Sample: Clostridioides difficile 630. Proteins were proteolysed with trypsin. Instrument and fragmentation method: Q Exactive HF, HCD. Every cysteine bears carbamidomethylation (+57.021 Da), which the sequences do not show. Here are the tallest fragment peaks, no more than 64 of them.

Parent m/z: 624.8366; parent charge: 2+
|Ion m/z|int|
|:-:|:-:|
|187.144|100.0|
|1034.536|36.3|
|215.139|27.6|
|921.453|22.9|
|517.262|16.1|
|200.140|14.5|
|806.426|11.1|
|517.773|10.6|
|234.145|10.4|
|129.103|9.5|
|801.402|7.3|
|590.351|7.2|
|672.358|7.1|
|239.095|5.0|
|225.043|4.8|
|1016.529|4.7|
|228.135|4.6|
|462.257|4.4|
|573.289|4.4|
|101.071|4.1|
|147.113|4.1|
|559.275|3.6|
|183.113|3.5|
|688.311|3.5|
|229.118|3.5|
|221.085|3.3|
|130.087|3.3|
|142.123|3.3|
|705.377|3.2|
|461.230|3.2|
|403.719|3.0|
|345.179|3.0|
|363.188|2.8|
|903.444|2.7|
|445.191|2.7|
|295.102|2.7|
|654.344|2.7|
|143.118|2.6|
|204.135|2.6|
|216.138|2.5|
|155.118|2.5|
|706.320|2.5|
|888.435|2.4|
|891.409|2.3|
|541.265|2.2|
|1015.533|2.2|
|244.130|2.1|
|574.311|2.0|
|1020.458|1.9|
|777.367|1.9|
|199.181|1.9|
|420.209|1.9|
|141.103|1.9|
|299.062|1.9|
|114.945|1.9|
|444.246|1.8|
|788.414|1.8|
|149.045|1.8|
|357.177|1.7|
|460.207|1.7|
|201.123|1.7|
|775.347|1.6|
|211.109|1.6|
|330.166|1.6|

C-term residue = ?
The residue is lysine (K).

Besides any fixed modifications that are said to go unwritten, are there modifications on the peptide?
No, none to report.

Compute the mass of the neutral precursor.
Using (m/z − 1.00728) × 2, the mass is 1247.659 Da.

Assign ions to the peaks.
147.11  y1 +K
234.15  y2 +S
363.19  y3 +E
462.26  y4 +V
590.35  y5 +K
705.38  y6 +D
806.43  y7 +T
403.72  y7++
921.45  y8 +D
461.23  y8++
1034.54  y9 +I
517.77  y9++
574.31  y10++ +I
215.14  b2 +TI
1015.53  b9
129.10  y1-H2O
130.09  y1-NH3
345.18  y3-H2O
444.25  y4-H2O
788.41  y7-H2O
903.44  y8-H2O
1016.53  y9-H2O
187.14  a2
201.12  internal-ID-CO
229.12  internal-ID
244.13  internal-DK
330.17  internal-IDT
445.19  internal-IDTD
460.21  internal-DTDK

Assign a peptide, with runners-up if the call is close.
TIIDTDKVESK (very strong, 99%)

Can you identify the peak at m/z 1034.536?
The annotation at m/z 1034.536 is y9, which stands for the last 9 residues (IDTDKVESK), charge 1+.

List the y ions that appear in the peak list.
y1, y2, y3, y4, y5, y6, y7, y8, y9 and y10.

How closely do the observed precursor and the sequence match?
-1.8 ppm, based on a calculated m/z of 624.8377.

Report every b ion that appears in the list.
b2 and b9.